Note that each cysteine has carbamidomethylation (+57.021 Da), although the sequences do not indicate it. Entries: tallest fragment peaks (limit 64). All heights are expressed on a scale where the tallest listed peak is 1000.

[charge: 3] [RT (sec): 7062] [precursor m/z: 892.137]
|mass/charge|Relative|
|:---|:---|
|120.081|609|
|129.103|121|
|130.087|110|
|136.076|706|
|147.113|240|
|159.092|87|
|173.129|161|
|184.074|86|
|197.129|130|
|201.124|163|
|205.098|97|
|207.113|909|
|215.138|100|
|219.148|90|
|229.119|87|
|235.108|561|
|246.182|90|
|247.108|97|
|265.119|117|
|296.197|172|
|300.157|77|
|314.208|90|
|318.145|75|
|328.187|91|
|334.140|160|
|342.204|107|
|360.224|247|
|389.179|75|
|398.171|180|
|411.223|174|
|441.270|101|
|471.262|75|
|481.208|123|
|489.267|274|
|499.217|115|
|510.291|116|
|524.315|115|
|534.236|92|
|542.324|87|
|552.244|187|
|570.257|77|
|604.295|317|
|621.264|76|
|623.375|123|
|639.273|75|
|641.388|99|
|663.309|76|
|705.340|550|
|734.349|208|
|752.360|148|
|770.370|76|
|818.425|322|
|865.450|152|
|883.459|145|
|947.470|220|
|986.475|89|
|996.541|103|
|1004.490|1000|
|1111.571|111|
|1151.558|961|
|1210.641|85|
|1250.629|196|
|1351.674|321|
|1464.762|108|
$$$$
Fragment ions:
- y9, 1004.49
- y10, 1151.56
- a2, 207.11
- Y immonium, 136.08
- F immonium, 120.08
- b2, 235.11
- y6, 705.34
- y7, 818.43
- y12, 1351.67
- y5, 604.30
- y4, 489.27
- y3, 360.22
- y1, 147.11
- y8, 947.47
- y11, 1250.63
- b5-H2O, 552.24
- b3, 398.17
- int(SLL-H2O), 296.20
- int(SL), 201.12
- int(SL-CO), 173.13
- int(FGE), 334.14
- b8-H2O, 865.45
- b7-H2O, 752.36
- b8, 883.46
- int(IT-H2O), 197.13
- b4-H2O, 481.21
- y1-H2O, 129.10
- int(YT), 265.12
- b4, 499.22
- b10, 1111.57
- y1-NH3, 130.09
- y13, 1464.76
- int(LID), 342.20
- b9, 996.54
- int(LIDV), 441.27
- int(IT), 215.14
- int(FG), 205.10
- int(YT-H2O), 247.11
- int(IDV), 328.19
- int(SLL), 314.21
- y2, 246.18
- y9-H2O, 986.48
- int(ID), 229.12
- b11, 1210.64
- b5, 570.26
- int(GEL), 300.16
- b7, 770.37
- b6-H2O, 639.27
Top candidate: SFYTASLLIDVITVFGELTDENVK (99%)
Chemical formula: C123H192N26O40 | Calculated monoisotopic mass: 2673.3789 Da | Share of listed intensity explained: 87% | Bond coverage: 21 of 23 | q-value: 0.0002 | Stretches of unproven order: S1-F2, S6-L7

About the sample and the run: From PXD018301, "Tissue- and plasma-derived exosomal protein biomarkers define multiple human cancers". Organisms in this study: Homo sapiens and Mus musculus. Experimental condition: strain: AsPC-1 (pancreatic cancer cell line); material: exosomes from cell culture supernatant; extract: sequential ultracentrifugation, tryptic digest. Peptides were produced with trypsin as the protease. Acquired with HCD fragmentation.